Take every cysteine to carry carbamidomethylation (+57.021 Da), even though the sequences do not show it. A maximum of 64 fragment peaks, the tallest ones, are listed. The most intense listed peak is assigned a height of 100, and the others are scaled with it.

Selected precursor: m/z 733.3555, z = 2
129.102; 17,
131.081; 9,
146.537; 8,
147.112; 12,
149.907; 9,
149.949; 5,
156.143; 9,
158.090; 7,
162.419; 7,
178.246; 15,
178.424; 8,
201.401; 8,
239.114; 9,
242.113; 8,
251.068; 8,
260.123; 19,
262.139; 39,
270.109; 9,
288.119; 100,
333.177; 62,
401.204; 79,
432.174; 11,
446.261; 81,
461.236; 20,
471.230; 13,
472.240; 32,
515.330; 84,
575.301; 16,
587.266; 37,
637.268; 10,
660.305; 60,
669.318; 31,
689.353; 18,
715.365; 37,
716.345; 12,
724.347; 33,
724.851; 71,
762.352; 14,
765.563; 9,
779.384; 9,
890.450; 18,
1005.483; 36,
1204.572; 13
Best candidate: RNAEQYKDQADK (prob. 0.99)
Formula: C60H96N20O23 | Calculated mass: 1464.6957 Da | Explained intensity: 37% | Bond coverage: 7 of 11 | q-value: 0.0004
Annotated peaks: 129.102 y1-H2O, 147.112 y1, 262.139 y2, 333.177 y3, 461.236 y4, 471.230 b4, 660.305 b11²⁺, 724.347 precursor-H2O²⁺, 724.851 precursor-NH3²⁺, 762.352 b6, 890.450 b7, 1005.483 b8, 1204.572 b10

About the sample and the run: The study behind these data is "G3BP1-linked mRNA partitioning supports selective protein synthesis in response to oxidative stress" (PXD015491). Derived from Homo sapiens. Conditions of this sample: strain: PC-3; material: cells; extract: streptavidin pull-down of APEX-biotinylated proteins; silac mix: light empty-vector APEX control and heavy APEX-G3BP1. Peptides were produced with trypsin as the protease. For these measurements the instrument was Orbitrap Fusion Lumos and fragmentation was done by HCD.